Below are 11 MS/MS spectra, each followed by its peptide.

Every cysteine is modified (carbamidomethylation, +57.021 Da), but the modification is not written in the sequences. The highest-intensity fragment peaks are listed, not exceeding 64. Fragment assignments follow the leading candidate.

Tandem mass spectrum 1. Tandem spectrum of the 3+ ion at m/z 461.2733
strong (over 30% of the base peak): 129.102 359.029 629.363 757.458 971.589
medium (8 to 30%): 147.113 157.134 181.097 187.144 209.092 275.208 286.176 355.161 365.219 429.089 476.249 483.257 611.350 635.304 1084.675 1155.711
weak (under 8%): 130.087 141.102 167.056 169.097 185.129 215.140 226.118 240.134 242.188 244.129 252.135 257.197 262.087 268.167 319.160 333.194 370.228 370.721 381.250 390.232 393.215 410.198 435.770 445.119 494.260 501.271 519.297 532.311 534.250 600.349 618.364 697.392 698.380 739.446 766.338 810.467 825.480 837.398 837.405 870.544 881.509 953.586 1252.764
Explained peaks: y1 (147.113), y2 (275.208), y3 (390.232), y5 (532.311), y6 (629.363), y7 (757.458), y8 (870.544), y8^2+ (435.770), y9 (971.589), y10 (1084.675), y11 (1155.711), y12 (1252.764), y1-H2O (129.102), y1-NH3 (130.087), y2-H2O (257.197), y6-H2O (611.350), y7-H2O (739.446), y7-H2O^2+ (370.228), y7-NH3^2+ (370.721), y9-H2O (953.586), b2-H2O (209.092), b4-H2O (393.215), b5-H2O (494.260), internal-PA-CO (141.102), internal-AI-CO (157.134), internal-PA (169.097), internal-AI (185.129), internal-IT-CO (187.144), internal-IT (215.140), internal-PAA (240.134), internal-IK (242.188), internal-DK (244.129), internal-AIT-H2O (268.167), internal-AIT (286.176), internal-PAAD (355.161), internal-PAADK (483.257)
ID: EPAITIKPAADKK
P(correct): 99%
Could also be: none found
Mods: none; Chemical formula: C62H108N16O19

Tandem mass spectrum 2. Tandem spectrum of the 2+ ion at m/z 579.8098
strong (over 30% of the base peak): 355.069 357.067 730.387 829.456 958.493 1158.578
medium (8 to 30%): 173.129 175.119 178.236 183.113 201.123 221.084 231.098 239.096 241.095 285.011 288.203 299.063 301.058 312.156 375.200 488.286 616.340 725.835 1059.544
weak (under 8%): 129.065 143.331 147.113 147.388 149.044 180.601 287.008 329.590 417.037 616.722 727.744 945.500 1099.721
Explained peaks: y1 (175.119), y3 (375.200), y4 (488.286), y5 (616.340), y6 (730.387), y7 (829.456), y8 (958.493), y9 (1059.544), b2 (201.123), b2-H2O (183.113), b3-H2O (312.156), a2 (173.129), internal-TE (231.098)
ID: VTEVNQLAER
P(correct): 99%
Could also be: none found
Mods: none; Chemical formula: C48H83N15O18

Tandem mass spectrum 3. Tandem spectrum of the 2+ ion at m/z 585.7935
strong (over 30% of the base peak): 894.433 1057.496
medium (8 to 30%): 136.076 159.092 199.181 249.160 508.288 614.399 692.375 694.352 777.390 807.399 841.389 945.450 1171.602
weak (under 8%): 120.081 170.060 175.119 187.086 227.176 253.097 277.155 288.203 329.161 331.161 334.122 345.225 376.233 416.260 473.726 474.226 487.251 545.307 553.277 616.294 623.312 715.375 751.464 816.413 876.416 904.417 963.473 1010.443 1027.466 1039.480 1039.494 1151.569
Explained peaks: y1 (175.119), y2 (288.203), y3 (416.260), y4 (545.307), y5 (692.375), y6 (807.399), y7 (894.433), y8 (1057.496), b2 (277.155), y7-H2O (876.416), y8-H2O (1039.480), a2 (249.160), imm F (120.081), imm Y (136.076)
ID: IYSDFEQIR
P(correct): 99%
Could also be: none found
Mods: none; Chemical formula: C53H79N13O17

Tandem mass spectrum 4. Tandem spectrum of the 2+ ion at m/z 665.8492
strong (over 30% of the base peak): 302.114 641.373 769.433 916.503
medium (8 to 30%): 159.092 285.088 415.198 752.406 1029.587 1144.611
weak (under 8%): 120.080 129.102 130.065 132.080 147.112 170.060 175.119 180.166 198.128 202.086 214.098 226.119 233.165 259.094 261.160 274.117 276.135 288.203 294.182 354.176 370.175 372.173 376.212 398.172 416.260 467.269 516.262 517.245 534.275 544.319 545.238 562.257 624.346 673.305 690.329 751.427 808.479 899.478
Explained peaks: y1 (175.119), y2 (288.203), y3 (416.260), y4 (544.319), y5 (641.373), y6 (769.433), y7 (916.503), y8 (1029.587), y9 (1144.611), b2 (302.114), b3 (415.198), b5 (690.329), y5-NH3 (624.346), y6-NH3 (752.406), y7-NH3 (899.478), b5-NH3 (673.305), a2 (274.117), internal-QP (226.119), internal-LF-CO (233.165), internal-LF (261.160), internal-FQ (276.135), internal-QPQ (354.176), imm F (120.080), imm W (159.092)
ID: WDLFQPQQLR
P(correct): 99%
Could also be: none found
Mods: none; Chemical formula: C62H91N17O16

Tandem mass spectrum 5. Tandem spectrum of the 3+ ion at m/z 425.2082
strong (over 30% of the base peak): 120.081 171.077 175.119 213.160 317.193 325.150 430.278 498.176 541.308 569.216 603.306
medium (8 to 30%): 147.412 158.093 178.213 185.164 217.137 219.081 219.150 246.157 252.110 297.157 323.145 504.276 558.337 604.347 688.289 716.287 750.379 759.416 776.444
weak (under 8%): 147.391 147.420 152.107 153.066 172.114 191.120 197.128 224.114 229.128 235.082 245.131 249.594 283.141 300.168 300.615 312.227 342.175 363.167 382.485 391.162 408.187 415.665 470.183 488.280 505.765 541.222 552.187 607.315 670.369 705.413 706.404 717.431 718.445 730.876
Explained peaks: y1 (175.119), y2 (246.157), y3 (317.193), y4 (430.278), y5 (558.337), y6 (705.413), y7 (776.444), b4 (498.176), b4^2+ (249.594), b5 (569.216), b6 (716.287), y1-NH3 (158.093), y2-NH3 (229.128), y3-NH3 (300.168), y5-NH3 (541.308), y7-NH3 (759.416), y9-NH3^2+ (505.765), b5-NH3 (552.187), a2 (219.081), a4 (470.183), a5 (541.222), a6 (688.289), internal-NH-CO (224.114), internal-NH (252.110), internal-NHA (323.145), imm F (120.081)
ID: DMNHAFQLAAR
P(correct): 99%
Could also be: none found
Mods: none; Chemical formula: C54H84N18O16S

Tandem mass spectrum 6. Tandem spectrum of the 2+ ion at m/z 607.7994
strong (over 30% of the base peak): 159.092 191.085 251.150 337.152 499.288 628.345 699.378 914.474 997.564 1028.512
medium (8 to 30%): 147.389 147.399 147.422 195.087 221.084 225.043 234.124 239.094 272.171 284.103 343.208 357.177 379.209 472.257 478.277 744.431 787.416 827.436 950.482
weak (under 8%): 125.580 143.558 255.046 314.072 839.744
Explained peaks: y2 (272.171), y3 (343.208), y4 (472.257), y6 (628.345), y7 (699.378), y8 (827.436), y9 (914.474), y10 (1028.512), b2-NH3 (284.103), internal-AGVE (357.177), imm W (159.092)
ID: WNSQAGVEAPR
P(correct): 99%
Could also be: none found
Mods: none; Chemical formula: C52H79N17O17

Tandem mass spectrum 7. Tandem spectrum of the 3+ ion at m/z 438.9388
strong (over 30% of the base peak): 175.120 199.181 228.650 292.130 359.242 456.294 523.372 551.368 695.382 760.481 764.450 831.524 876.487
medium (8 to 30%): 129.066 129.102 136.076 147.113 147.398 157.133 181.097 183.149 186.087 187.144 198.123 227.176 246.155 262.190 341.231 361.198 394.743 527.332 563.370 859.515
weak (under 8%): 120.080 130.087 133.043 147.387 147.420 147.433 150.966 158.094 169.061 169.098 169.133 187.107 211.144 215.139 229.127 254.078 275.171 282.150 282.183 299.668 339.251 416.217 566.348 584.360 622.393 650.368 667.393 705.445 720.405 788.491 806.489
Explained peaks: y1 (175.120), y2 (246.155), y3 (359.242), y4 (456.294), y4^2+ (228.650), y5 (527.332), y6 (584.360), y12^2+ (622.393), b3 (341.231), b8 (788.491), b8^2+ (394.743), b9 (859.515), y1-NH3 (158.094), y2-NH3 (229.127), a2 (157.133), a8 (760.481), a9 (831.524), internal-APL (282.183)
ID: ALRPVPPGAPLAR
P(correct): 99%
Could also be: none found
Mods: none; Chemical formula: C60H103N19O14

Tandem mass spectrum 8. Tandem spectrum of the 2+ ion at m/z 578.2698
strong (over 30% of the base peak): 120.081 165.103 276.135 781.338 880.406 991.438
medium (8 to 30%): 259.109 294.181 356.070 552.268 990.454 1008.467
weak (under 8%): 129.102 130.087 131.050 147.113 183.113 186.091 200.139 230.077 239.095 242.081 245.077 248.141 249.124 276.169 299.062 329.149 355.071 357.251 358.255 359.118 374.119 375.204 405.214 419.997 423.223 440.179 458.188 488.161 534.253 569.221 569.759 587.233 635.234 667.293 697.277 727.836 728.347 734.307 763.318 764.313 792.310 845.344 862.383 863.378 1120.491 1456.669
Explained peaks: y1 (147.113), y2 (294.181), y3 (423.223), y4 (552.268), y5 (667.293), y6 (781.338), y7 (880.406), y8 (1008.467), b2 (276.135), b3 (375.204), y1-H2O (129.102), y1-NH3 (130.087), y3-H2O (405.214), y4-H2O (534.253), y6-NH3 (764.313), y7-NH3 (863.378), y8-H2O (990.454), y8-NH3 (991.438), b2-NH3 (259.109), a2 (248.141), parent-NH3^2+ (569.759), internal-ND (230.077), internal-DE (245.077), internal-VND (329.149), internal-NDE (359.118), internal-DEE (374.119), internal-VNDE (458.188), internal-NDEE (488.161), imm F (120.081)
ID: FQVNDEEFK
P(correct): 99%
Could also be: none found
Mods: none; Chemical formula: C52H74N12O18

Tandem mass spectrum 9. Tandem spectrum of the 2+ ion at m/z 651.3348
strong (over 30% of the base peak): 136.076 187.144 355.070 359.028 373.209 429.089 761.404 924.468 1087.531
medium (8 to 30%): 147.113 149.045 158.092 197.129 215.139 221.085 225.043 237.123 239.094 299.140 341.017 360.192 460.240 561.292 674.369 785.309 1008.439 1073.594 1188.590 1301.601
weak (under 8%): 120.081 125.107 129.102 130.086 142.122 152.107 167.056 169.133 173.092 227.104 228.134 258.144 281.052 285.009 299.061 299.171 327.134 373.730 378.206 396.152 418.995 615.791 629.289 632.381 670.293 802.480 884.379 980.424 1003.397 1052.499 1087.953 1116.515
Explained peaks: y1 (147.113), y3 (373.209), y4 (460.240), y5 (561.292), y6 (674.369), y7 (761.404), y8 (924.468), y9 (1087.531), y10 (1188.590), b2 (215.139), b3 (378.206), y1-H2O (129.102), y1-NH3 (130.086), y2-H2O (258.144), b2-H2O (197.129), b3-H2O (360.192), a2 (187.144), internal-PE (227.104), internal-YY-CO (299.140), internal-YY (327.134), imm Y (136.076)
ID: LTYYSLTSPEK
P(correct): 99%
Could also be: none found
Mods: none; Chemical formula: C60H92N12O20

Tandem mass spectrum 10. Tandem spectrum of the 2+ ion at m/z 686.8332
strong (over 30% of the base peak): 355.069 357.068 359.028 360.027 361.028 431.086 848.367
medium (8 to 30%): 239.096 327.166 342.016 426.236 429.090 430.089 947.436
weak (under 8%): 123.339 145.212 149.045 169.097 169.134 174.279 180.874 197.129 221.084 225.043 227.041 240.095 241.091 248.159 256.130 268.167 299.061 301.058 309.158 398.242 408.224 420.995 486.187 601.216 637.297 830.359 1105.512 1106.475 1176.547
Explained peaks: y2 (248.159), y8 (848.367), y9 (947.436), y11 (1105.512), y12 (1176.547), y13^2+ (637.297), b2 (197.129), b3 (268.167), b5 (426.236), y8-H2O (830.359), b5-H2O (408.224), a2 (169.134), a5 (398.242), internal-PAS (256.130), internal-PASA (327.166), internal-PSADD (486.187), internal-PSADDD (601.216)
ID: VPASAVPSADDDTK
P(correct): 90%
Could also be: none found
Mods: none; Chemical formula: C57H93N15O24

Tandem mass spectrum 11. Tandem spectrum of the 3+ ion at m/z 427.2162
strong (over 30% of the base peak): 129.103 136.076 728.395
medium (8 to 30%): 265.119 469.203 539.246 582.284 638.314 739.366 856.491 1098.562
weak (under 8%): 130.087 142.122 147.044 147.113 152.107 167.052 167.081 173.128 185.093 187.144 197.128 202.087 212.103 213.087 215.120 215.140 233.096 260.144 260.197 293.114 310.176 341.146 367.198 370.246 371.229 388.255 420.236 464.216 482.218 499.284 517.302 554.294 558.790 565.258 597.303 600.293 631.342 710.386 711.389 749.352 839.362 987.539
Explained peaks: y1 (147.113), y2 (260.197), y3 (388.255), y4 (517.302), y5 (631.342), y6 (728.395), y7 (856.491), y8 (987.539), y9^2+ (558.790), b2 (293.114), y1-H2O (129.103), y1-NH3 (130.087), y3-H2O (370.246), y3-NH3 (371.229), y4-H2O (499.284), y6-H2O (710.386), y7-NH3^2+ (420.236), y9-H2O (1098.562), a2 (265.119), internal-PN (212.103), internal-MK (260.144), internal-PNE (341.146), internal-PNEQ (469.203), imm Y (136.076)
ID: YEMKPNEQLK
P(correct): 99%
Could also be: none found
Mods: none; Chemical formula: C56H90N14O18S

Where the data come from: Species in the dataset: Spodoptera frugiperda and Trichoplusia ni. Cleavage enzyme: trypsin. Fragment m/z values are singly charged equivalents where a charge could be assigned, and as recorded otherwise.